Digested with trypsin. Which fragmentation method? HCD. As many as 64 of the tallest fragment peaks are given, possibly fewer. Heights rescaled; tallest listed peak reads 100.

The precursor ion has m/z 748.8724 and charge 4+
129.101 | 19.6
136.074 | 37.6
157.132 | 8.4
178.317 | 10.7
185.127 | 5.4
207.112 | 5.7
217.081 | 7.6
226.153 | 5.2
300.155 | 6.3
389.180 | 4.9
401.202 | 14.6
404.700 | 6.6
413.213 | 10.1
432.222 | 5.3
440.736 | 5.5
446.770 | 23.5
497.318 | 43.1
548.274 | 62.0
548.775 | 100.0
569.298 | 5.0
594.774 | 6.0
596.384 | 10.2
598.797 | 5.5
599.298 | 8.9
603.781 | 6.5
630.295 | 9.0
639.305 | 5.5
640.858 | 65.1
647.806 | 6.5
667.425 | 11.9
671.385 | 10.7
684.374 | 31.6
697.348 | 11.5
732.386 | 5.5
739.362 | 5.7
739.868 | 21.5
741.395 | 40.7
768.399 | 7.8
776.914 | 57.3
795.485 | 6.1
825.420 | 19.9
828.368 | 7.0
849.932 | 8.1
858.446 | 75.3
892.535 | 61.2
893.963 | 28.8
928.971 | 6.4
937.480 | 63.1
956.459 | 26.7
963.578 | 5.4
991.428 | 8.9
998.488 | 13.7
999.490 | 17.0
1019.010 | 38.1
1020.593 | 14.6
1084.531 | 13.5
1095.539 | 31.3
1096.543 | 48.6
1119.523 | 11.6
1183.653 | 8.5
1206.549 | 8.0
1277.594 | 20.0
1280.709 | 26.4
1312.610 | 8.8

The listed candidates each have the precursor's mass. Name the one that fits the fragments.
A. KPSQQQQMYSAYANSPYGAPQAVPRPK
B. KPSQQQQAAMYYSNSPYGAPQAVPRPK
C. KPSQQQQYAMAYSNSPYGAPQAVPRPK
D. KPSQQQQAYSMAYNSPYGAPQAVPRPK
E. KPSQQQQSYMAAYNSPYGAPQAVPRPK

Answer: A

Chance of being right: 0.99
Ion assignments: y1-H2O (129.101); imm(Y) (136.074); b2 (226.153); int(PYGA) (389.180); b7-NH3(2+) (404.700); b7(2+) (413.213); y8(2+) (446.770); y4 (497.318); b5 (569.298); b10-H2O(2+) (594.774); y5 (596.384); b10(2+) (603.781); b11-H2O(2+) (630.295); b11(2+) (639.305); y12(2+) (640.858); y6 (667.425); y13(2+) (684.374); y14-H2O(2+) (732.386); y14(2+) (741.395); y15-NH3(2+) (768.399); y15(2+) (776.914); y7 (795.485); b7 (825.420); y16-NH3(2+) (849.932); y16(2+) (858.446); y8 (892.535); y17(2+) (893.963); y18-NH3(2+) (928.971); y18(2+) (937.480); b8 (956.459); y9 (963.578); y19(2+) (1019.010); y10 (1020.593); y20(2+) (1084.531); b9 (1119.523); y11 (1183.653); b10 (1206.549); b11 (1277.594); y12 (1280.709)
Probably mixed in: ALDTPPDDPTQGIR, 2+, precursor 748.37. Ions: b2 (185.127); b3 (300.155); b4 (401.202); y6 (671.385); y9 (998.488); y10 (1095.539)